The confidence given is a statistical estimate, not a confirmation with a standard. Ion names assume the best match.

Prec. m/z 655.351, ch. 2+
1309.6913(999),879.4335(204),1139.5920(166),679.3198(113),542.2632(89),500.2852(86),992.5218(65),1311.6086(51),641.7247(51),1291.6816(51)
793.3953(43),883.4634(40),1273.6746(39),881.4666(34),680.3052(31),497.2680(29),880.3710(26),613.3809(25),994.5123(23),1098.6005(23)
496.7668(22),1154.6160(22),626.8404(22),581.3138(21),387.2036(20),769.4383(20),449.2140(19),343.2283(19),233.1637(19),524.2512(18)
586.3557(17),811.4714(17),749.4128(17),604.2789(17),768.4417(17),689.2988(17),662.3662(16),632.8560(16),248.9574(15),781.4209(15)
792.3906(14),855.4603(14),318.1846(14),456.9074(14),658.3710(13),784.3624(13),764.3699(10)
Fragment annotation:
m/z 542.2632: y4
m/z 679.3198: y5 +H
m/z 792.3906: y6 +I
m/z 879.4335: y7 +S
m/z 992.5218: y8 +I
m/z 496.7668: y8^2+
m/z 1139.5920: y9 +F
m/z 626.8404: y10^2+ +L
m/z 318.1846: b3 +GLF
m/z 768.4417: b7
m/z 883.4634: b8 +D
m/z 1154.6160: b10 +K(hib)G
m/z 524.2512: y4-18
m/z 500.2852: b5-18
m/z 613.3809: b6-18
m/z 1309.6913: p
Hits:
1. GLFISIHDK(hib)GH, probability 90%
PTMs: hydroxyisobutyrylation on K9 | Chemical formula: C60H92N16O17 | Monoisotopic mass: 1308.6826 Da | Bonds covered: 9 of 10 | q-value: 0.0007 | Observed mass: 1308.687 Da

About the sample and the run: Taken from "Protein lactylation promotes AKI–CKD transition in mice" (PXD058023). The sample comes from Mus musculus. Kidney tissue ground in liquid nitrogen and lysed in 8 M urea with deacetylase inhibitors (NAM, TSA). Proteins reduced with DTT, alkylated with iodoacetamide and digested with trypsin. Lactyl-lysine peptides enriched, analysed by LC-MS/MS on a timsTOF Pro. Conditions of this sample: material: kidney. Digest: trypsin. The data come from timsTOF Pro. The software merged each recognised isotope cluster into one peak at charge 1.